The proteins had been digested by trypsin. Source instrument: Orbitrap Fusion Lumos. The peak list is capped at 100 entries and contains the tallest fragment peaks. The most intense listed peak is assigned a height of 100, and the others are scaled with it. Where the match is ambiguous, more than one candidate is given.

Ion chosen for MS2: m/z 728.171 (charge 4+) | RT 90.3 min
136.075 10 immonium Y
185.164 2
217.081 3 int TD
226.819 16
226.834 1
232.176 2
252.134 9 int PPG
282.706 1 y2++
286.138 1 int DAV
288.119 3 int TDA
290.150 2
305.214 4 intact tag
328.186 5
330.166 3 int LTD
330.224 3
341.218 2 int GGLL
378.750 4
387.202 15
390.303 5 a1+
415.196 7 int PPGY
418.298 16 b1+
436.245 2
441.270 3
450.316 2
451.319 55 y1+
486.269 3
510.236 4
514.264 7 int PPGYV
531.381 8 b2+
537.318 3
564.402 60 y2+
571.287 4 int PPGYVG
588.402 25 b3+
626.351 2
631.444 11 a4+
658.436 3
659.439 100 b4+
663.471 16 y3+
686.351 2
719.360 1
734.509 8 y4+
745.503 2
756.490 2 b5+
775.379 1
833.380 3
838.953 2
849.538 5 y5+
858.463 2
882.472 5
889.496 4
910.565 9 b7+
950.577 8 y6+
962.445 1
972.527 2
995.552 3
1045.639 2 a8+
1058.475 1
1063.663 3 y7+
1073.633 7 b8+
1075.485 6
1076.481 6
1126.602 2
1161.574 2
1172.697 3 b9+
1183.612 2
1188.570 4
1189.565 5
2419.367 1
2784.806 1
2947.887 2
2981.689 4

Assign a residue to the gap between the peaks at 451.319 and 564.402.
Taking the difference yields 113.083, in agreement with leucine or isoleucine (L/I), residue mass 113.084.

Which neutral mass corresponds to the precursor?
Using (m/z − 1.00728) × 4, the mass is 2908.655 Da.

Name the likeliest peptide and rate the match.
(tmtpro)-LIGAPPGYVGFDQGGLLTDAVIK(tmtpro)
Conf.: 0.99

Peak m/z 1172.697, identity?
Assignment for m/z 1172.697: b9+, i.e. the first 9 residues (LIGAPPGYV), charge 1+.

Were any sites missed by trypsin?
Zero.

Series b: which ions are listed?
b1, b2, b3, b4, b5, b7, b8 and b9.